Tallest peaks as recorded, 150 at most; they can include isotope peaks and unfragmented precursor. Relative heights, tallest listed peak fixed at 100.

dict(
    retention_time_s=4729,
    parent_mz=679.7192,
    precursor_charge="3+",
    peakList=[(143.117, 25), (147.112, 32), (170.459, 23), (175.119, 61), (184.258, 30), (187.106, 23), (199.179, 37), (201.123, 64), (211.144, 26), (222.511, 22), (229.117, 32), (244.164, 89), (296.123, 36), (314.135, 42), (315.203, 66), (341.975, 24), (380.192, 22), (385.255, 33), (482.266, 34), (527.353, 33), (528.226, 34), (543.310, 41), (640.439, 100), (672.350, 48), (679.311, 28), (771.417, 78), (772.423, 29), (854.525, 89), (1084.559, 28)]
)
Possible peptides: {"DLTKVDVPTDVDVILVAPK": 0.99}
PTMs: none
Molecular formula: C92H157N21O30
Calculated monoisotopic mass: 2036.1405 Da
Mass error: -2.3 ppm
Share of listed intensity explained: 65%
Bond coverage: 10 of 18
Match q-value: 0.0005
Source protein: Ketol-acid reductoisomerase, mitochondrial (ASPBRDRAFT_45871, A0A1L9UCW8)
Species: Aspergillus brasiliensis
Precursor neutral mass: 2036.136 Da
Peak identities: y6 = 640.44 | y8 = 854.53 | y2 = 244.16 | b7 = 771.42 | y3 = 315.20 | a2 = 201.12 | b6 = 672.35 | int PTD = 314.14 | int PTD-18 = 296.12 | int PTDVD = 528.23 | y5 = 527.35 | y1 = 147.11 | b2 = 229.12 | b7+i = 772.42 | b10 = 1084.56

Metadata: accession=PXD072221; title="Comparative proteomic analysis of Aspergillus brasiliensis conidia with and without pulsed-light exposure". Source organism: Aspergillus brasiliensis CBS 101740. Sample details: strain: CBS 101740; material: conidia; treatment: untreated control; dose: 0 J/cm2. Proteins were proteolysed with trypsin. Instrument of acquisition: Q Exactive HF.